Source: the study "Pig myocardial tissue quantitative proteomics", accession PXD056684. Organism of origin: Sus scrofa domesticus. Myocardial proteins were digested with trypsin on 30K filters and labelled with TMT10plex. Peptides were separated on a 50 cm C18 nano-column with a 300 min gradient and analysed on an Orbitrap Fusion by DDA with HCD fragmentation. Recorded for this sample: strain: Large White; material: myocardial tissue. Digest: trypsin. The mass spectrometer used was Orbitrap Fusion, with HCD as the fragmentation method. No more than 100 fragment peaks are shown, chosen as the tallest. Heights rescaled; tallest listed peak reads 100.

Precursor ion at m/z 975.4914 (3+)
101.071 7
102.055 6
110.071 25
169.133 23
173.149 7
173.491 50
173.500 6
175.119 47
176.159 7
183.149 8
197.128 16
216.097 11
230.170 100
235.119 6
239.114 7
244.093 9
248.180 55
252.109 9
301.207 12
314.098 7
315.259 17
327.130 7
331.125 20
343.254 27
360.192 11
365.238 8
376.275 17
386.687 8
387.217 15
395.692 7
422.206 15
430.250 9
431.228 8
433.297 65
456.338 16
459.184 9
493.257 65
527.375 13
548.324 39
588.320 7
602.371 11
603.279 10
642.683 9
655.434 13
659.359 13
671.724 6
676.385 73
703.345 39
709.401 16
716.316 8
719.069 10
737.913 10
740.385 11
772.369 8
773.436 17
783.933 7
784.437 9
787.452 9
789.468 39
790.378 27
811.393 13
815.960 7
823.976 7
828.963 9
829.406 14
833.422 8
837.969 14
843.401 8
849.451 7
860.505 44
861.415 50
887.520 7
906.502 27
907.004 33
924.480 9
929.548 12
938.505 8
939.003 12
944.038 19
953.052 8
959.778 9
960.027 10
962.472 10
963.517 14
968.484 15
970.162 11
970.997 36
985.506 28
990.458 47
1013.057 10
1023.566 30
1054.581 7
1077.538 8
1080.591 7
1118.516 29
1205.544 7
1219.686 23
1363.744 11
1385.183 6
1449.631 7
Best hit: (tmt)-AEGTDSAEQSQDIGSPVYALQDGK(tmt)
ID confidence: 99%
Other possibilities: nothing close
Calculated monoisotopic mass: 2923.4453 Da; Mass error: +2.4 ppm; Explained intensity: 43%; Cleavages seen: 18 of 23; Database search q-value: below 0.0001; Precursor neutral mass: 2923.452 Da
Fragment assignments: [(376.275, "y1"), (433.297, "y2"), (548.324, "y3"), (676.385, "y4"), (789.468, "y5"), (860.505, "y6"), (1023.566, "y7"), (1219.686, "y9"), (1363.744, "y11"), (301.207, "b1"), (430.250, "b2"), (588.320, "b4"), (703.345, "b5"), (790.378, "b6"), (861.415, "b7"), (990.458, "b8"), (1118.516, "b9"), (1205.544, "b10"), (659.359, "y4-NH3"), (772.369, "b6-H2O"), (843.401, "b7-H2O"), (833.422, "a7"), (331.125, "SQD internal"), (360.192, "PVY internal"), (431.228, "PVYA internal"), (459.184, "QSQD internal"), (101.071, "Q immonium"), (102.055, "E immonium"), (230.170, "whole tag")]